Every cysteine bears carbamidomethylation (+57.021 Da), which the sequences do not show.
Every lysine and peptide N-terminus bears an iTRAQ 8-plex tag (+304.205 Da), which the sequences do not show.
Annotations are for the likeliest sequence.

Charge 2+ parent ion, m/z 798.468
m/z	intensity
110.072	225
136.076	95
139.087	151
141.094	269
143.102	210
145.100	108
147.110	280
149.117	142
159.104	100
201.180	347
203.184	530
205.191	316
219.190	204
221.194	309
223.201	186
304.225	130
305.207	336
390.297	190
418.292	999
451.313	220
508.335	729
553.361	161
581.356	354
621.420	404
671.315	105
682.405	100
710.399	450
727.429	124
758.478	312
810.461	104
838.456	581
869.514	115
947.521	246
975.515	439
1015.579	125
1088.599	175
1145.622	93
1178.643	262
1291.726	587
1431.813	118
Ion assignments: 451.31 [y(1) +K] | 508.34 [y(2) +G] | 621.42 [y(3) +L] | 758.48 [y(4) +H] | 1015.58 [y(6) +EQ] | 1178.64 [y(7) +Y] | 418.29 [b(1) +L] | 581.36 [b(2) +Y] | 710.40 [b(3) +E] | 838.46 [b(4) +Q] | 975.52 [b(5) +H] | 1088.60 [b(6) +L] | 1145.62 [b(7) +G] | 869.51 [y(5)-17] | 390.30 [a(1)] | 553.36 [a(2)] | 682.41 [a(3)] | 810.46 [a(4)] | 947.52 [a(5)] | 110.07 [imm(H)] | 136.08 [imm(Y)]
Peptide: LYEQHLGK
Chance of being right: 99%
Modifications: only the fixed ones | Intensity explained: 58%

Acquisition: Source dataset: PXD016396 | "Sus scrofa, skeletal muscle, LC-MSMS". The sample analysed here came from Sus scrofa domesticus. Weaned piglets were fed a control diet (1.31% lysine), a lysine-deficient diet (0.83%), or a lysine-deficient diet followed by rescue with the control level, to test whether satellite cells and the mTORC1 pathway mediate lysine-driven muscle growth. Longissimus dorsi muscle from day 28 was analysed by 8-plex iTRAQ proteomics, with the three diet groups multiplexed in each run. Sample conditions: run type: fraction series; strain: Duroc x Landrace x Large White crossbred; material: longissimus dorsi skeletal muscle; multiplexed diets: control (1.31% lysine), lysine deficiency (0.83% lysine), lysine rescue, pooled reference; fraction: 14. Protease used: trypsin. Fragment spectra were generated by HCD and measured on Orbitrap Fusion.